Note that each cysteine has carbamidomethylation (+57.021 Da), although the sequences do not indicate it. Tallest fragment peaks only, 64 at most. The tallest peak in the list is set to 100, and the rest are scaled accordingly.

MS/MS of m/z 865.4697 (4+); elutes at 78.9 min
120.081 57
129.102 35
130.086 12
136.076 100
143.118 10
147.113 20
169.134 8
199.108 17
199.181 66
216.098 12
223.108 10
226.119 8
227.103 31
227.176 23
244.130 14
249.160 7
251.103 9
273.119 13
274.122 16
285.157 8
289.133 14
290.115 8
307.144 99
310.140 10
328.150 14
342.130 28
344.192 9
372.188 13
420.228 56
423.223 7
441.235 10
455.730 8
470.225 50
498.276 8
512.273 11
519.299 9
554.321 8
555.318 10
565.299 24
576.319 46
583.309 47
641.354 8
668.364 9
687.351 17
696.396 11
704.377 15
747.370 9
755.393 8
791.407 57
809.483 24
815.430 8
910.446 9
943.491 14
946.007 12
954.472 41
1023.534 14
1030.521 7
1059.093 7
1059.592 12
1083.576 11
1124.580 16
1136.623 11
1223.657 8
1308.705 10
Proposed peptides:
#1 LLPEDKIPETILSPVKDLDFAGLYSQGVICK - probable
Chemical formula: C158H256N36O48S
Precursor error: +2.3 ppm
Matched intensity: 83%
Bond coverage: 14 of 30
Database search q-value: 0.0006
Protein match: Metalloprotease TldD/E C-terminal domain-containing protein (TDE_2405, Q73JL3)
Protein positions: 121-151
Protein's organism: Treponema denticola
Observed mass: 3457.850 Da
Ions assigned:
mz,ion
120.081,immonium F
129.102,y1-H2O
130.086,y1-NH3
136.076,immonium Y
147.113,y1
199.108,int(PE-CO)
199.181,a2
216.098,int(SQ)
223.108,int(YS-CO)
227.103,int(PE)
227.176,b2
244.130,int(DK)
251.103,int(YS)
273.119,int(SQG)
274.122,int(IC)
285.157,int(QGV)
289.133,y2-H2O
290.115,y2-NH3
307.144,y2
310.140,int(PET-H2O)
328.150,int(PET)
342.130,int(PED)
372.188,int(SQGV)
420.228,y3
441.235,int(IPET)
470.225,int(PEDK)
519.299,y4
554.321,int(PETIL)
576.319,y5
583.309,int(PEDKI)
641.354,int(PETILS)
668.364,int(PVKDLD)
687.351,y6-NH3
696.396,b6
704.377,y6
791.407,y7
809.483,b7
954.472,y8
1059.093,b19++
1059.592,b19++ isotope
1124.580,y10
1136.623,b10

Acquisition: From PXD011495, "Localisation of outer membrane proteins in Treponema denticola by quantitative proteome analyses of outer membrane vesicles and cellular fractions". The sample under study is from Treponema denticola ATCC 35405. Sample details: strain: ATCC 35405. The digestion used trypsin. Acquisition: HCD on Q Exactive.